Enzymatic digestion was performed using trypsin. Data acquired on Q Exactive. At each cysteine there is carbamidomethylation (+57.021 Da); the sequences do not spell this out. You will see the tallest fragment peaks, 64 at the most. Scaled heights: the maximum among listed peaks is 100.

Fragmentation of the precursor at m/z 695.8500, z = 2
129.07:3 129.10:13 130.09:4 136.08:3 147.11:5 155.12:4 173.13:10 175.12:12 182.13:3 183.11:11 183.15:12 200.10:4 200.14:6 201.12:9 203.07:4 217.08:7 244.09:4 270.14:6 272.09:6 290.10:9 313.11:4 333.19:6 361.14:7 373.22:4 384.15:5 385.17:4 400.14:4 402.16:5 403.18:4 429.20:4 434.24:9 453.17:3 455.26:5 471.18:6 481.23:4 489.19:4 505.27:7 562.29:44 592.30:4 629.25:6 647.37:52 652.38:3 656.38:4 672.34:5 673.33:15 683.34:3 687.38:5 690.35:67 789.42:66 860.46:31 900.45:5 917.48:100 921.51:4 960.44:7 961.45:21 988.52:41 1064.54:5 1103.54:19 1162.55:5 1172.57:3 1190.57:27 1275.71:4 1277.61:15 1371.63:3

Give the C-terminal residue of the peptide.
R (arginine).

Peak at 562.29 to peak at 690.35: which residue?
With a residue mass of 128.06, glutamine (Q) matches the gap of 128.06.

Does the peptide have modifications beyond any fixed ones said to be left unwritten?
No, there is none to report.

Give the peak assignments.
- internal AG, 129.07
- a2, 173.13
- y1, 175.12
- b2-H2O, 183.11
- internal AGA, 200.10
- b2, 201.12
- internal SD, 203.07
- internal DAG, 244.09
- b3-H2O, 270.14
- internal SSD-H2O, 272.09
- internal SSD, 290.10
- y3, 333.19
- internal SSDA, 361.14
- b4-H2O, 385.17
- b4, 403.18
- y4, 434.24
- y5, 505.27
- y6, 562.29
- y7-H2O, 672.34
- y7-NH3, 673.33
- b8-H2O, 683.34
- y7, 690.35
- y8, 789.42
- y9, 860.46
- y10-NH3, 900.45
- y10, 917.48
- y11, 988.52
- y12, 1103.54
- y13-H2O, 1172.57
- y13, 1190.57
- y14, 1277.61

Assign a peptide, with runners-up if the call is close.
  LSSDAGAVQGATGTR (confidence 99%)

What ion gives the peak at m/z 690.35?
The peak at m/z 690.35 comes from y7, that is, the last 7 residues (QGATGTR), charge 1+.

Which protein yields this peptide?
ABC-type xenobiotic transporter (551167, A0A7M7GX13), residues 880 to 894.

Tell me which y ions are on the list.
y1, y3, y4, y5, y6, y7, y8, y9, y10, y11, y12, y13 and y14.

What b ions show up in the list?
b2 and b4.